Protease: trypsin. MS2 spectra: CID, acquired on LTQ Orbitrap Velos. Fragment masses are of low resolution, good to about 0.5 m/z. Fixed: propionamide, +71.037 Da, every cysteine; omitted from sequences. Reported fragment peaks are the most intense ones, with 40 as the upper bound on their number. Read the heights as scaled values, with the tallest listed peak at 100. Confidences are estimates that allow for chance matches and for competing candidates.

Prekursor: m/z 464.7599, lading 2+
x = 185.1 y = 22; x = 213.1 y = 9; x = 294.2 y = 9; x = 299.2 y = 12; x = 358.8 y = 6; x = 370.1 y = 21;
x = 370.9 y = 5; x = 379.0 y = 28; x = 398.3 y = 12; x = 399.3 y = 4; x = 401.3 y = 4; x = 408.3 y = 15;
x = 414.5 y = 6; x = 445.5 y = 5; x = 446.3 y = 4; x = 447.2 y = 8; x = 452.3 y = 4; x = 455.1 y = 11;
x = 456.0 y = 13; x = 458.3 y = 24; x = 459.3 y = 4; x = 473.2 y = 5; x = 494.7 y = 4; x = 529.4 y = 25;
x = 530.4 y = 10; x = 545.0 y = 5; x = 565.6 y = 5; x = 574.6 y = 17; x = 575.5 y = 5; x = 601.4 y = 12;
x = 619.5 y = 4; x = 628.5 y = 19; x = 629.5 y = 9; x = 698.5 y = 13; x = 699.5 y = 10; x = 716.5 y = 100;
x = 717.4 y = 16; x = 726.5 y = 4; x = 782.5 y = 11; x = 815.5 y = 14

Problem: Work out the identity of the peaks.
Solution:
mz,ion
185.1,a2
213.1,b2
358.8,y5²⁺
408.3,y6²⁺
456.0,precursor-H2O²⁺
473.2,y3
601.4,y4
619.5,b5
698.5,y5-H2O
716.5,y5
717.4,y5 isotope
782.5,b6
815.5,y6

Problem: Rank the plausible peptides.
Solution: LVDKYYK
ID confidence: 0.99

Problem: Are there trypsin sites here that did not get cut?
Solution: No cut occurred after K4, so the count is 1.

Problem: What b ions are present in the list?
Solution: b2, b5 and b6.

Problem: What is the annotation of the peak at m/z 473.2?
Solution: m/z 473.2, ion y3, the last 3 residues (YYK), charge 1+.